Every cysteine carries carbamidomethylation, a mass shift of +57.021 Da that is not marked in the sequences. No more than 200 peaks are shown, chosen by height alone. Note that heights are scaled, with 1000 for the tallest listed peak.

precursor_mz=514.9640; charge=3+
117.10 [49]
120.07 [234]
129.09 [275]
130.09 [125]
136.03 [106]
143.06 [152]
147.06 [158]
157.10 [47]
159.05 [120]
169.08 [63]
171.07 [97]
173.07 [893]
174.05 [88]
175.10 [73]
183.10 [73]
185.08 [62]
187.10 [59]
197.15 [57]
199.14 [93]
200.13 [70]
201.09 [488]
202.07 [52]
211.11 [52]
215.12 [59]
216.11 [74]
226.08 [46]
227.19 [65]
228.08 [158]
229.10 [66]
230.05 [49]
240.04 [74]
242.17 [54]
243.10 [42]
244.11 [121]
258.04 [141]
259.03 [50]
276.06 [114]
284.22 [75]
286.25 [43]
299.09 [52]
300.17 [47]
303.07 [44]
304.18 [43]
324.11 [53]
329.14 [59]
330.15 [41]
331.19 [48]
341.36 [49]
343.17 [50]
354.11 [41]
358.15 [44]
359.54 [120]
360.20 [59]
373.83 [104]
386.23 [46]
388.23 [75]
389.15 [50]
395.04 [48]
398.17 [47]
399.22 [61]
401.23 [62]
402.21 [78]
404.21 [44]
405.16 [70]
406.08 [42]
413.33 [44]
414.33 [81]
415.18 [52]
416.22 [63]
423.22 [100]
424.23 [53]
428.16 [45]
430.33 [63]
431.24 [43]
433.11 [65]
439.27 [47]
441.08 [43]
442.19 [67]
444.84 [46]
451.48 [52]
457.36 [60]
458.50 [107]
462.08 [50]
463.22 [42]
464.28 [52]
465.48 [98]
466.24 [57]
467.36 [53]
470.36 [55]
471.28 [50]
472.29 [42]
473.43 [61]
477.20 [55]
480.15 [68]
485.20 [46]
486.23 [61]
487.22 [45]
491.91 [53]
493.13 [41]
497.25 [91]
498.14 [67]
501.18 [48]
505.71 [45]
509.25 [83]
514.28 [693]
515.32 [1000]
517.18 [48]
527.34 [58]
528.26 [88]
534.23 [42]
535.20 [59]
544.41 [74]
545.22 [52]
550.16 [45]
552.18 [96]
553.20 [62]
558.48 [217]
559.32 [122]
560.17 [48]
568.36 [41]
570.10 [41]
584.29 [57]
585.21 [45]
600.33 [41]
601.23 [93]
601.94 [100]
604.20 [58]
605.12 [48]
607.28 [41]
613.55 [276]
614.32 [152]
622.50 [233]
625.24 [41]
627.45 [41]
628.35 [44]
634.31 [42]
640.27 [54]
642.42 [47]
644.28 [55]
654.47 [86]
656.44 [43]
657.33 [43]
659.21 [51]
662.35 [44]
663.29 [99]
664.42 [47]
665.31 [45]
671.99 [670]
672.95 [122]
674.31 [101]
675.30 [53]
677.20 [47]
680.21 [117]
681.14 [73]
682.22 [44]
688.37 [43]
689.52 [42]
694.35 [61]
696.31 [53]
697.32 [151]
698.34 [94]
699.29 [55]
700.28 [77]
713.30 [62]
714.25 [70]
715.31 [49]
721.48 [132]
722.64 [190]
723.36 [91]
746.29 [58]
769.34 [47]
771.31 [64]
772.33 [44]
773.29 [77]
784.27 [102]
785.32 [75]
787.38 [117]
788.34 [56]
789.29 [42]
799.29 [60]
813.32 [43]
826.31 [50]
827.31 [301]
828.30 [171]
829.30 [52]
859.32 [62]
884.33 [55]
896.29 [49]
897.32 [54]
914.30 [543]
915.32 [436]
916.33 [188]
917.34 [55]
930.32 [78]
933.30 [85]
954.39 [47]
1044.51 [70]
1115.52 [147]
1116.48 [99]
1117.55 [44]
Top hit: TVVQAEKLDGLLEK, almost certain, 99%
Formula: C68H119N17O23
Calculated mass: 1541.8665 Da
Mass error: +2.4 ppm
From protein: Adenylate kinase (A0A913Y9L5)
Taxon: Exaiptasia diaphana
Observed mass: 1541.870 Da
Stretches of unproven order: D9-L12
Peak assignments: y1-H2O 129.09, y1 147.06, a2 173.07, b2-H2O 183.10, b2 201.09, y2-H2O 258.04, y2 276.06, b4 428.16, y8 2+ 458.50, precursor-H2O 3+ 509.25, y10 2+ 558.48, y11 2+ 622.50, b6 628.35, y12 2+ 671.99, y6 674.31, y6 iso1 675.30, y13 2+ 721.48, y7 787.38, y7 iso1 788.34, y9 1044.51, y10 1115.52, y10 iso1 1116.48

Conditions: The sample analysed here came from Exaiptasia diaphana. Recorded for this sample: material: host tissue fraction (symbionts removed). Proteins were proteolysed with trypsin. The mass spectrometer used was Orbitrap Fusion Lumos, with HCD as the fragmentation method. The fragment scans are low resolution (about ±0.5 m/z).